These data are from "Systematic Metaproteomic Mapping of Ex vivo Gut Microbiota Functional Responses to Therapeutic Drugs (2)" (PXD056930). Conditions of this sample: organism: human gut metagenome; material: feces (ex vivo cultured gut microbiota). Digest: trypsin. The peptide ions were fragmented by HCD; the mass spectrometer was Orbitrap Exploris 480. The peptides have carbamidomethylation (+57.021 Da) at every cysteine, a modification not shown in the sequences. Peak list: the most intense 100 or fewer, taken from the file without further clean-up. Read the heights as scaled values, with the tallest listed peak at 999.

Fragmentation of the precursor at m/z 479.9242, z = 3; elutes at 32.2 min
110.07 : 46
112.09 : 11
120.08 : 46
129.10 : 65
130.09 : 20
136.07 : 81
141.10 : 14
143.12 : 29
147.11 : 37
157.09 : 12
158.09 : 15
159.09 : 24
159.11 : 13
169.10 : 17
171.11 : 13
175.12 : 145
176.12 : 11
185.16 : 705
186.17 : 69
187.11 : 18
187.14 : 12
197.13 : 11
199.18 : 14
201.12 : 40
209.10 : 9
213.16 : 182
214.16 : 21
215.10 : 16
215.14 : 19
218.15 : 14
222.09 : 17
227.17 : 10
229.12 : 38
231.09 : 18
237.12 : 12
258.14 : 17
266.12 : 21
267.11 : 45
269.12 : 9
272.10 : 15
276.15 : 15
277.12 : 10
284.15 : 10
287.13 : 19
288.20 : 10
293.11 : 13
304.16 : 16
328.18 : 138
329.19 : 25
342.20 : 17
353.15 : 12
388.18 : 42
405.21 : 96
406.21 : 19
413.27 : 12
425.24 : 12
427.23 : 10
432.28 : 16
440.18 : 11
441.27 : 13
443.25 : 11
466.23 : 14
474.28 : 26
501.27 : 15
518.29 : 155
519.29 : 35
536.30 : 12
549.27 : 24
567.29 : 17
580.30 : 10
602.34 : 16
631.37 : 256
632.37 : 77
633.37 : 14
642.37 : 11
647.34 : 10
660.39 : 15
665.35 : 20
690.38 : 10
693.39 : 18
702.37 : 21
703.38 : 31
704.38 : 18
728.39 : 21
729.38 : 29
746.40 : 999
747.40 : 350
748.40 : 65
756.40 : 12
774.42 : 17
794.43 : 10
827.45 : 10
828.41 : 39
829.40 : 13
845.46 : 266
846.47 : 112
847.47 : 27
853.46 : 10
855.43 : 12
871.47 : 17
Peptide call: HQSLTPATQWLR
ID confidence: 0.90
Intensity explained: 10%
Bonds covered: 10 of 11
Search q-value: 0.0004
Precursor neutral mass: 1436.751 Da
Stretches of unproven order: H1-Q2
Peaks accounted for: 110.07 -> imm. H; 112.09 -> imm. R-NH3; 158.09 -> y1-NH3; 159.09 -> imm. W; 175.12 -> y1; 176.12 -> y1 iso1; 266.12 -> b2; 284.15 -> b5++; 288.20 -> y2; 353.15 -> b3; 427.23 -> y7-H2O++; 466.23 -> b4; 474.28 -> y3; 549.27 -> b5-H2O; 567.29 -> b5; 602.34 -> y4; 703.38 -> y5; 704.38 -> y5 iso1; 756.40 -> y6-H2O; 774.42 -> y6; 853.46 -> y7-H2O; 871.47 -> y7